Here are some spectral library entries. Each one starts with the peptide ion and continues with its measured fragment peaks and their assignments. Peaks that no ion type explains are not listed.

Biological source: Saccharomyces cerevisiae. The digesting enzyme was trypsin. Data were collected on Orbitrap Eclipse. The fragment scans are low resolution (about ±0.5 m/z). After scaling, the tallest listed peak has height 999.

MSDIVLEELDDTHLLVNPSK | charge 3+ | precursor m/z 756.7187
234.1:308 y2
546.2:275 b5
619.8:190 y11²⁺
641.3:192 b6-H2O
659.2:310 b6
805.3:474 y14²⁺
862.3:999 y15²⁺
911.4:959 y16²⁺
1025.9:473 y18²⁺
1069.4:757 y19²⁺
Probability: 99%

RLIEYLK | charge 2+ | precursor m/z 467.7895
147.2:91 y1
260.2:68 y2
383.2:44 b3
423.3:304 y3
458.7:133 parent-H2O²⁺
512.4:428 b4
513.3:109 b4 13C
675.4:529 b5
676.4:184 b5 13C
760.5:104 y6-H2O or a6
778.5:39 y6
788.5:999 b6
789.5:439 b6 13C
Probability: 99%